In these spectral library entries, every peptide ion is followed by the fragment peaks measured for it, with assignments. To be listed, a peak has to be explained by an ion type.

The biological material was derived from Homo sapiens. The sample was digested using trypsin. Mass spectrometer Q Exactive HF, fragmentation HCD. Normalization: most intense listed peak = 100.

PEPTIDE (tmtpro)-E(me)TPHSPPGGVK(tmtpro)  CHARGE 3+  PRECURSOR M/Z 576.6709
110.072|20 imm(H)
155.082|8 internal PG
157.097|15 internal GV
185.092|7 internal SP
195.113|3 internal PP
207.124|7 internal PH-CO
212.103|6 internal PGG
225.098|3 internal HS
235.119|13 internal PH
305.215|7 cleaved tag
311.172|7 internal PGGV
322.151|5 internal PHS
381.246|48 y5++
392.220|24 b4++
408.224|5 internal PPGGV
420.279|5 a1
426.731|16 b5-H2O++
429.772|100 y6++
435.736|13 b5++
448.273|34 b1
451.321|47 y1
475.257|5 b6-H2O++
484.263|9 b6++
521.327|7 a2
531.310|13 b2-H2O
549.321|99 b2
550.389|6 y2
570.667|4 parent-H2O+++
607.411|18 y3
628.367|4 b3-H2O
646.372|3 b3
664.433|40 y4
755.438|17 a4
761.486|70 y5
783.434|29 b4
842.471|20 a5
852.455|5 b5-H2O
858.539|29 y6
870.465|17 b5
945.572|6 y7
Match confidence: very likely

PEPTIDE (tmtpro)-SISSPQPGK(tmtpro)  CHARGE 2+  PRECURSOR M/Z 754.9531
226.119|5 internal PQ
305.215|11 cleaved tag
364.252|3 a1
392.247|28 b1
451.321|16 y1
477.336|6 a2
487.321|3 b2-H2O
505.331|18 b2
508.342|4 y2
564.368|2 a3
574.354|3 b3-H2O
592.363|21 b3
605.395|100 y3
651.401|8 a4
661.385|11 b4-H2O
679.396|31 b4
715.447|2 y4-H2O
716.429|4 y4-NH3
733.454|2 y4
745.947|4 parent-H2O++
746.443|5 parent-NH3++
758.441|2 b5-H2O
830.507|33 y5
876.516|10 a6
886.498|2 b6-H2O
904.508|31 b6
917.539|8 y6
1004.572|9 y7
1058.584|3 b8
1117.662|3 y8
Match confidence: near certain

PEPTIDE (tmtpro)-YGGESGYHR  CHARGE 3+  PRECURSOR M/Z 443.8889
102.055|61 imm(E)
110.072|100 imm(H)
112.088|5 imm(R-NH3)
115.051|7 internal GG
136.076|67 imm(Y)
145.061|4 internal SG
156.593|13 y2++
158.093|8 y1-NH3
175.119|74 y1
187.072|11 internal GE
238.125|10 y3++
266.635|17 y4++
295.151|13 y2-NH3
301.129|4 internal YH
305.215|46 cleaved tag
310.151|15 y5++
312.178|40 y2
358.151|7 internal GYH
365.667|12 y6-H2O++
440.283|19 a1
468.279|54 b1
475.242|20 y3
515.237|5 y4-NH3
525.301|60 b2
532.264|53 y4
554.324|10 a3
582.322|79 b3
601.285|7 y5-H2O
602.270|6 y5-NH3
619.296|62 y5
683.370|12 a4
711.364|26 b4
730.328|6 y6-H2O
748.338|7 y6
844.370|5 y8-H2O
855.420|6 b6
862.382|8 y8
Match confidence: near certain

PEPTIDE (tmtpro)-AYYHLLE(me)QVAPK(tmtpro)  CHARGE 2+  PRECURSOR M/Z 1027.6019
110.072|5 imm(H)
251.151|3 internal HL
301.130|2 internal YH
305.215|10 cleaved tag
348.257|4 a1
376.252|19 b1
414.214|2 internal YHL
451.321|19 y1
464.194|2 internal YYH
511.321|3 a2
533.308|4 b6++
539.316|22 b2
548.374|100 y2
601.399|2 y3-H2O
604.837|4 b7++
619.411|33 y3
668.866|4 b8++
674.385|8 a3
702.380|28 b3
718.478|8 y4
811.444|13 a4
829.514|4 y5-NH3
839.439|45 b4
846.540|4 y5
924.529|7 a5
952.524|30 b5
989.599|7 y6
1037.615|4 a6
1065.608|24 b6
1102.683|7 y7
1180.677|3 a7
1208.666|15 b7
1215.766|3 y8
1308.733|3 a8
1336.724|19 b8
1407.805|3 a9
1435.793|13 b9
1506.832|11 b10
Match confidence: very likely